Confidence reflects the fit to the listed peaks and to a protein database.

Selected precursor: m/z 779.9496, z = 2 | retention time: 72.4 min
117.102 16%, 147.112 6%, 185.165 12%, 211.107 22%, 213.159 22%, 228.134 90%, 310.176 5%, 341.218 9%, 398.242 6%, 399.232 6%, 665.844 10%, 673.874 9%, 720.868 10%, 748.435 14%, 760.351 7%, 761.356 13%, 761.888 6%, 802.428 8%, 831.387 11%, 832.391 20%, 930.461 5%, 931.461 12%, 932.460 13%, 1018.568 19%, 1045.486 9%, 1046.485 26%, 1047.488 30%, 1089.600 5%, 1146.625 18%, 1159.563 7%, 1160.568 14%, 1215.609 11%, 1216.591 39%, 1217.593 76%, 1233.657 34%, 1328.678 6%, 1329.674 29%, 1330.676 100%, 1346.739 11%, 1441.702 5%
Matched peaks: y13+ = 1233.657 | b2+ = 213.159 | y10+ = 1018.568 | y12+ = 1146.625 | y7+ = 748.435 | a2+ = 185.165 | y14+ = 1346.739 | y14++ = 673.874 | y1+ = 147.112 | y11+ = 1089.600
Peptide matches:
#1 VLISGAGNVAQFAALK [fairly high, 90%]
Modifications: none
Theoretical neutral mass: 1557.8879 Da
Mass error: -2.1 ppm
Intensity explained: 19%
Cleavages seen: 7 of 15
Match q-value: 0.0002
Another precursor seems to contribute: VQIGLDVASSEFYK/2 at m/z 778.40, with b2+ = 228.134 | y2+ = 310.176 | b3+ = 341.218 | b4+ = 398.242 | y6+ = 760.351 | y7+ = 831.387 | y8+ = 930.461 | y9+ = 1045.486 | y12+ = 1328.678

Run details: The study covers Yarrowia lipolytica and Rhodotorula toruloides. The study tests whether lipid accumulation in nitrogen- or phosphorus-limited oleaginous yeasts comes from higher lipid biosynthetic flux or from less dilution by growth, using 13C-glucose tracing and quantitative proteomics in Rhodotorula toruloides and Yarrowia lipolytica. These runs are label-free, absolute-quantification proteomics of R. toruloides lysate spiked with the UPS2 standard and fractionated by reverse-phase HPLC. Protein cleavage by trypsin. Which fragmentation method? HCD.